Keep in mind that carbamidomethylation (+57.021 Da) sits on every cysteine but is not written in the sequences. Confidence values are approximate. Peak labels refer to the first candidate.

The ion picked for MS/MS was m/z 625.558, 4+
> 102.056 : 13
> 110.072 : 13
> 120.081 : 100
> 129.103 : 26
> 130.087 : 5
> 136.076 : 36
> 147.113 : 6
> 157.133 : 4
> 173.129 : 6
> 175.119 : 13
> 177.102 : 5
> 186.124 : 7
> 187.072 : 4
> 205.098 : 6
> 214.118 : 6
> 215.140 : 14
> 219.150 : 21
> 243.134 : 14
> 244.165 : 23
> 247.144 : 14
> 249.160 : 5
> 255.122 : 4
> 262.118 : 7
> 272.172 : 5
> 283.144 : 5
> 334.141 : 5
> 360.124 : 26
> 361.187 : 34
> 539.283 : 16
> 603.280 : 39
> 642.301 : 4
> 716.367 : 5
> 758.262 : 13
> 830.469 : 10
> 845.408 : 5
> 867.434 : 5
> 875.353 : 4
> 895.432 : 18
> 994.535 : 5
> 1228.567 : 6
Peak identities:
ion	m/z
y_1+	147.113
y_2+	244.165
y_5+	603.280
y_6+	716.367
y_7+	845.408
b_7+	895.432
b_10+	1228.567
y_1-H2O+	129.103
y_1-NH3+	130.087
y_5-CH4SO+	539.283
a_7+	867.434
internal-FG-CO	177.102
internal-GE	187.072
internal-FG	205.098
internal-EI-CO	215.140
internal-EI	243.134
internal-FGE	334.141
internal-PM[+15.9949]D	360.124
E immonium	102.056
F immonium	120.081
Y immonium	136.076
Shortlist: {"IREYFGEFGEIEAIELPM[+15.9949]DPK": "90%"}
PTMs: oxidation on M18 | Elemental formula: C114H171N25O36S | Theoretical neutral mass: 2498.2039 Da | Intensity explained: 68% | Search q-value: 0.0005 | Taxon: Homo sapiens

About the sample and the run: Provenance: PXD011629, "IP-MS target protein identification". The sample: material: SDS-PAGE gel band of immunoprecipitate; treatment: immunoprecipitation with monoclonal antibody; extract: antibody pull-down, in-gel digest. Proteins were cut into peptides with trypsin. Fragmentation technique: HCD.